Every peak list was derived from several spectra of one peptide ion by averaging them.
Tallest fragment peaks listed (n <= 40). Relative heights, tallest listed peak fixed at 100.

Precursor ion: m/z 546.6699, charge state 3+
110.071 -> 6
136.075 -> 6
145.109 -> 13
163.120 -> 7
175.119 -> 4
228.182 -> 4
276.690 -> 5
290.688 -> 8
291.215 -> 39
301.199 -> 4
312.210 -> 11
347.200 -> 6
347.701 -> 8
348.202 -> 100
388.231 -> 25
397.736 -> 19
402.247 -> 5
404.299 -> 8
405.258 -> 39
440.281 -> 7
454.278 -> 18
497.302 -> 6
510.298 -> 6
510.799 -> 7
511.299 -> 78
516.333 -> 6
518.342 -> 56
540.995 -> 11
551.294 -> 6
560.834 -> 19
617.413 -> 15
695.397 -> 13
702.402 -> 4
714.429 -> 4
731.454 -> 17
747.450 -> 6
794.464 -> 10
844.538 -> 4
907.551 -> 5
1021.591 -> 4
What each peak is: y1 +K[iTRAQ4plex] 291.215, y2 +N 405.258, y3 +L 518.342, y4 +V 617.413, y5 +N 731.454, y6 +I 844.538, b2^2+ +[iTRAQ4plex]-YK[iTRAQ4plex] 290.688, b3 +D 695.397, b3^2+ 348.202, b4 +V 794.464, b4^2+ 397.736, b5 +I 907.551, b5^2+ 454.278, b6 +N 1021.591, b6^2+ 511.299, b7^2+ +V 560.834, y2-NH3 388.231, y5-NH3 714.429, p-NH3^3+ 540.995, internal-INVL 440.281, Imm-Y 136.075, whole tag 145.109
Match: [iTRAQ4plex]-YK[iTRAQ4plex]DVINVLNK[iTRAQ4plex]
Estimated confidence: 99%
Other possibilities: nothing close
Mods: an iTRAQ 4-plex tag on the N-terminus, an iTRAQ 4-plex tag on K2 and an iTRAQ 4-plex tag on K10
Intensity explained: 82%
Cleavages seen: 8 of 9
Stretches of unproven order: Y1-K2

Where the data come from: Sample species: Plasmodium falciparum. Fragmentation | HCD.